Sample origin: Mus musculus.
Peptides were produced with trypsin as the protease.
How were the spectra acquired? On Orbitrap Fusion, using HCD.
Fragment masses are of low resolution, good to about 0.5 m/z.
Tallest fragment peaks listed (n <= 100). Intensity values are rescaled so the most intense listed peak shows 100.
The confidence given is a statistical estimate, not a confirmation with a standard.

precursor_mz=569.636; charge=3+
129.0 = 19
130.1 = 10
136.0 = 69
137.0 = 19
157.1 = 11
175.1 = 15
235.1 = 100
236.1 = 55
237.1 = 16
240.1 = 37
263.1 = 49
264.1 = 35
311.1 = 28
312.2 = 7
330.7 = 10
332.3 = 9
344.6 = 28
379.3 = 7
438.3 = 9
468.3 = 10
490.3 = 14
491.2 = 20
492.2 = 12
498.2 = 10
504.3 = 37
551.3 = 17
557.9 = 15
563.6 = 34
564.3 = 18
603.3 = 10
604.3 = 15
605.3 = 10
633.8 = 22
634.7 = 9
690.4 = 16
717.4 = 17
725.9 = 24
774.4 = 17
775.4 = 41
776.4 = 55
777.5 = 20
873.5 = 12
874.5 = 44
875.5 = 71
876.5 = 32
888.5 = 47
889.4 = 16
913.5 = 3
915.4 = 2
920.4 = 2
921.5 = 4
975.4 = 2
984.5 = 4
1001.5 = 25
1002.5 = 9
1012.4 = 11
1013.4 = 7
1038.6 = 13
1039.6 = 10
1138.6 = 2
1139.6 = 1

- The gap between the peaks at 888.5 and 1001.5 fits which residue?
  Observed 113.0, residue mass 113.1, matched to leucine or isoleucine (L/I).

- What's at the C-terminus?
  R, that is, arginine.

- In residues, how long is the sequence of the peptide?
  16 residues.

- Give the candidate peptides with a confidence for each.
  QQALGAHLGNNVTVER (99%)

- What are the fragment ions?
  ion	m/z
y(1)-H2O	157.1
y(1)	175.1
b(2)-NH3	240.1
b(3)-NH3	311.1
b(5)	498.2
y(4)	504.3
b(6)-H2O	551.3
precursor-H2O+++	563.6
y(5)	603.3
y(12)++	633.8
y(13)++	690.4
y(6)	717.4
y(14)++	725.9
y(8)	888.5
y(8) isotope	889.4
y(9)-NH3	984.5
y(9)	1001.5
y(9) isotope	1002.5
y(10)	1138.6
y(10) isotope	1139.6

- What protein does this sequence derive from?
  Centriolar coiled-coil protein of 110 kDa (Ccp110, Q7TSH4), residues 460 to 475.

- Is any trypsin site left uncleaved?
  No, none.